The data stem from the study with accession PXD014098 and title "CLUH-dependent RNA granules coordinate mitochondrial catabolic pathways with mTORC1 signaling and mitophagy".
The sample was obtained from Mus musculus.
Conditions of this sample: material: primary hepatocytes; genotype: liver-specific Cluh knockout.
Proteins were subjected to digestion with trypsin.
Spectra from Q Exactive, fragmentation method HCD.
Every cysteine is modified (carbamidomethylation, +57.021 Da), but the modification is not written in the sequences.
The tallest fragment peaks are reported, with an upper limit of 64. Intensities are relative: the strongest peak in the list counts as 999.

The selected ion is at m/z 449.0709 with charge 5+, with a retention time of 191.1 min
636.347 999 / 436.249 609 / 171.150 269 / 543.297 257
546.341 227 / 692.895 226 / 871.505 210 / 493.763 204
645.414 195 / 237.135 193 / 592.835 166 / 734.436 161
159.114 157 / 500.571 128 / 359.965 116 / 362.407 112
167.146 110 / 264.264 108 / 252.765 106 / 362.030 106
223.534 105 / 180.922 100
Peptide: VVVHPLVLLSVVDHFNRIGK, probability 0.90
Mods: none
Chemical formula: C105H173N29O25
Monoisotopic mass: 2240.3157 Da
Matched intensity: 75%
Bonds covered: 9 of 19
Protein match: 26S proteasome non-ATPase regulatory subunit 7 (Psmd7, P26516)
Position in protein: 9-28
Protein's organism: Mus musculus
Measured neutral mass: 2240.318 Da
Fragment matches:
m/z 159.114: y3²⁺
m/z 734.436: y6
m/z 871.505: y7
m/z 436.249: y7²⁺
m/z 493.763: y8²⁺
m/z 543.297: y9²⁺
m/z 592.835: y10²⁺
m/z 636.347: y11²⁺
m/z 692.895: y12²⁺
m/z 645.414: b6
m/z 171.150: a2
m/z 237.135: internal VH